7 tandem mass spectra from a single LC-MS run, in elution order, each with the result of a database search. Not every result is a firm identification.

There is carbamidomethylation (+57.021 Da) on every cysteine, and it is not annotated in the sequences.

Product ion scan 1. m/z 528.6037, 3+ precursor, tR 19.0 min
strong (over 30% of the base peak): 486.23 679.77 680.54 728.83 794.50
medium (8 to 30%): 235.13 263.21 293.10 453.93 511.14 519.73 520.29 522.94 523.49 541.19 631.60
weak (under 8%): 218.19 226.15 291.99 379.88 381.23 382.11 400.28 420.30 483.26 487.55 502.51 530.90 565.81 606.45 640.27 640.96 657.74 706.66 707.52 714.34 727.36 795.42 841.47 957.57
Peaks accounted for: [(226.15, "b2"), (453.93, "y12 3+"), (483.26, "y4-NH3"), (486.23, "b8 2+ or y13 3+"), (522.94, "precursor-H2O 3+"), (565.81, "y10 2+"), (631.60, "y11 2+"), (679.77, "y12 2+"), (728.83, "y13 2+")]
Ranking: {"KPPMNSMR[Dimethyl]GGMPPR": 0.30}
Observed mass: 1582.789 Da

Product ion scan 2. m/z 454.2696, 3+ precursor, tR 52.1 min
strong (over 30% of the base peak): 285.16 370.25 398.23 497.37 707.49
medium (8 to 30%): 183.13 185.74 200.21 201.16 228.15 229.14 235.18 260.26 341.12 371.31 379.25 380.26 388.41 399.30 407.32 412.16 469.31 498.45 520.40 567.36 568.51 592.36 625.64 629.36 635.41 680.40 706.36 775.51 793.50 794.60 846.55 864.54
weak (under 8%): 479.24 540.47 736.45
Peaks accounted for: [(260.26, "y2"), (285.16, "b2"), (370.25, "a3"), (388.41, "y7-H2O 2+"), (398.23, "b3"), (399.30, "b3 iso1"), (407.32, "y3"), (479.24, "b4-H2O"), (497.37, "b4"), (498.45, "b4 iso1"), (520.40, "y4"), (540.47, "a5"), (568.51, "b5"), (635.41, "y5"), (736.45, "y6"), (775.51, "y7-H2O"), (793.50, "y7"), (794.60, "y7 iso1"), (846.55, "y8-H2O"), (864.54, "y8")]
Ranking: {"RQIVAGTN[Deamidated]LFIK": 0.99}
Cleavages seen: 9 of 11
From protein: Cystatin-B (Cstb, Q62426)
Observed mass: 1359.787 Da
Residues whose order the peaks leave open: R1-Q2, I11-K12

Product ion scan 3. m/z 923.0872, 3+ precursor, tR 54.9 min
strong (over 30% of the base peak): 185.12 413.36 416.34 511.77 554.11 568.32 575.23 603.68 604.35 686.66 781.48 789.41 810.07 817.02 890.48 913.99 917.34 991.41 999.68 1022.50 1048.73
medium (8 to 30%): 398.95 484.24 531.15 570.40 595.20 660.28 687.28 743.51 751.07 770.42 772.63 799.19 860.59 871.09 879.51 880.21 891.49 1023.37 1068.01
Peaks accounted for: [(185.12, "a2"), (398.95, "b4"), (416.34, "y3"), (511.77, "b9 2+"), (531.15, "y4"), (568.32, "b10 2+"), (603.68, "b11 2+"), (660.28, "y5"), (687.28, "b13-NH3 2+ or b13-H2O 2+"), (743.51, "b14-H2O 2+"), (770.42, "b7"), (781.48, "y14 2+"), (789.41, "y6"), (810.07, "b15 2+"), (817.02, "y15 2+"), (860.59, "b16 2+"), (890.48, "y7"), (891.49, "y7 iso1"), (917.34, "precursor-H2O 3+"), (991.41, "y8"), (999.68, "y18 2+"), (1022.50, "b9"), (1023.37, "b9 iso1"), (1048.73, "y9"), (1068.01, "y19 2+")]
Ranking: {"DN[Ammonia-loss]GEFSHHDLAPSLDTGTTEEDRLK": 0.70}
Observed mass: 2766.240 Da

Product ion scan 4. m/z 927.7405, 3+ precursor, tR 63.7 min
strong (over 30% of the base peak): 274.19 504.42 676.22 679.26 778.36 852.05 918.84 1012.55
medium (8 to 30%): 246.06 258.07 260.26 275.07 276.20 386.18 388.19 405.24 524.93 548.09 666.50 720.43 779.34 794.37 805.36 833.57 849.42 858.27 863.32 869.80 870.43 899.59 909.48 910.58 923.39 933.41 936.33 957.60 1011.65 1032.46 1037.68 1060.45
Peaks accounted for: [(246.06, "y2 or a2"), (274.19, "b2"), (388.19, "b3 or y3-H2O"), (548.09, "b4"), (679.26, "y6"), (778.36, "y7"), (849.42, "y8"), (863.32, "b15-H2O 2+"), (936.33, "y9"), (957.60, "b17-H2O 2+"), (1011.65, "b8 or y19 2+"), (1037.68, "y10")]
Ranking: {"SWNCPLPRPDGCMGDTSAVSSVCAR as its M+1 isotope": 0.99}
Cleavages seen: 7 of 24
From protein: Alpha/beta-tubulin-N-acetyltransferase 9 (Nat9, Q3UG98)
Observed mass: 2780.200 Da (M+1 peak)
Residues whose order the peaks leave open: S1-W2, N3-C4, P5-D15, S20-R25

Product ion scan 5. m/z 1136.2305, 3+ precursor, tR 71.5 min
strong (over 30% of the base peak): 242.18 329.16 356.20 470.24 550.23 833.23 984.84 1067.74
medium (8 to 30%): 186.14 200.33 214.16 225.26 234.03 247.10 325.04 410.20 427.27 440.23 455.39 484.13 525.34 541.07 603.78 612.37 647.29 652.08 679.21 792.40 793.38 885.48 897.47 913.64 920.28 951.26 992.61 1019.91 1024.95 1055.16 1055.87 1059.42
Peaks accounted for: [(214.16, "a2"), (234.03, "y2"), (242.18, "b2"), (356.20, "b3"), (427.27, "a4"), (455.39, "b4"), (550.23, "y5"), (679.21, "y6"), (792.40, "y7"), (833.23, "y14 2+"), (920.28, "b16 2+"), (984.84, "b17 2+ or y25 3+"), (1067.74, "y18 2+")]
Ranking: {"LQNVTISQLFKPEDKPEQEEMEIETSQSK as its M+1 isotope": 0.90}
Cleavages seen: 10 of 28
From protein: E3 ubiquitin-protein ligase RNF213 (Rnf213, E9Q555)
Observed mass: 3405.670 Da (M+1 peak)
Residues whose order the peaks leave open: L1-Q2, T5-K11, P12-K15, E17-E22, T25-Q27, S28-K29

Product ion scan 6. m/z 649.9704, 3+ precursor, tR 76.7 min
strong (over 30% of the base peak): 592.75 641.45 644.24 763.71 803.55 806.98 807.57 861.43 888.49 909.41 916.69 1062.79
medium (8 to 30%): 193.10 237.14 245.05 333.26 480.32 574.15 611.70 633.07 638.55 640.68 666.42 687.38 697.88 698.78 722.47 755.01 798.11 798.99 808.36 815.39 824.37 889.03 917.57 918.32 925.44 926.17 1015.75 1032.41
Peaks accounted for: [(333.26, "y2"), (480.32, "y3"), (592.75, "y13 3+"), (611.70, "y14 3+"), (633.07, "b11-H2O 2+"), (644.24, "precursor-H2O 3+"), (666.42, "y4"), (697.88, "y10 2+"), (763.71, "y11 2+"), (798.11, "y12-H2O 2+"), (803.55, "y5"), (806.98, "y12 2+"), (888.49, "y13 2+"), (916.69, "y6"), (917.57, "y6 iso1"), (1015.75, "y7"), (1032.41, "b9")]
Ranking: {"N[Deamidated]GYSMNHQVIHWFWK": 0.90, "NGYSMN[Deamidated]HQVIHWFWK": 0.05}
Localization is not certain.
Cleavages seen: 11 of 14
From protein: E3 ubiquitin-protein ligase NEDD4 (Nedd4, P46935)
Observed mass: 1946.889 Da
Residues whose order the peaks leave open: N6-Q8, W14-K15

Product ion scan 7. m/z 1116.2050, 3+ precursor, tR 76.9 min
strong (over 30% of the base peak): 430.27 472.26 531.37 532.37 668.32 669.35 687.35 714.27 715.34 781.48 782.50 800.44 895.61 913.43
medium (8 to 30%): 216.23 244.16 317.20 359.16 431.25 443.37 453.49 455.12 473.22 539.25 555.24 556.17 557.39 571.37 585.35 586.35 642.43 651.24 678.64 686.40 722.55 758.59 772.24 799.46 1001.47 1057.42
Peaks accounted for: [(216.23, "b2"), (244.16, "y2"), (317.20, "a3"), (571.37, "b5"), (586.35, "y12 2+"), (678.64, "y14 2+"), (714.27, "y7"), (1057.42, "y11")]
Ranking: {"SQEILSQGNPFMGVSATGVSPSNTGGQPSQSAPK as its M+1 isotope": 0.25, "SQEILSQGNPFMGVSATGVSPSN[Deamidated]TGGQPSQSAPK": 0.05}
Observed mass: 3345.593 Da (M+1 peak)

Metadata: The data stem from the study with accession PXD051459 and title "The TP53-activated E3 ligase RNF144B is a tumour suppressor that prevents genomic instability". Sample organism: Mus musculus. Recorded for this sample: material: oncogene-expressing (E1A, HRas G12V) mouse embryonic fibroblasts; genotype: Rnf144b knockdown (shRNA); medium: DMEM with 10% FBS. Enzyme used for proteolysis: trypsin. Data were collected with HCD fragmentation on Orbitrap Eclipse. Fragments were measured at unit resolution, so match them within 0.5 m/z.